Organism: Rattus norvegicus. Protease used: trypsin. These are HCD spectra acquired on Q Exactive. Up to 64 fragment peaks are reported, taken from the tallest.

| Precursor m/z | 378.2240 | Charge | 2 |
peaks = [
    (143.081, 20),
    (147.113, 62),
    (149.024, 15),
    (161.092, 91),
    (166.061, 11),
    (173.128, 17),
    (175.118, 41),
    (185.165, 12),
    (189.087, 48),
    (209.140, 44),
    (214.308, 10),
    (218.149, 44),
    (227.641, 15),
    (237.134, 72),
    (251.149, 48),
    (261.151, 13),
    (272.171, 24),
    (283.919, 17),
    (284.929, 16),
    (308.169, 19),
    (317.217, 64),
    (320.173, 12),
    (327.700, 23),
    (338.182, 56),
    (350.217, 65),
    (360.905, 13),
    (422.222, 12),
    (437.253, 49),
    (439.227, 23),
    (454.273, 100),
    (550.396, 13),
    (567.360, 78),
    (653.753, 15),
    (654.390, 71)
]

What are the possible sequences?
TSLHVAK [near certain]

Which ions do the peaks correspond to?
147.113 y1 | 161.092 a2 | 189.087 b2 | 209.140 int. HV-CO | 218.149 y2 | 227.641 y4 2+ | 237.134 int. HV | 251.149 int. LH | 308.169 int. HVA | 317.217 y3 | 320.173 int. SLH-H2O | 327.700 y6 2+ | 338.182 int. SLH | 350.217 int. LHV | 437.253 y4-NH3 | 439.227 b4 | 454.273 y4 | 567.360 y5 | 654.390 y6

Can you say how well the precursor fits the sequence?
Against the calculated m/z of 378.2241, the error is -0.4 ppm.

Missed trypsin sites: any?
No.

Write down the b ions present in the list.
b2 and b4.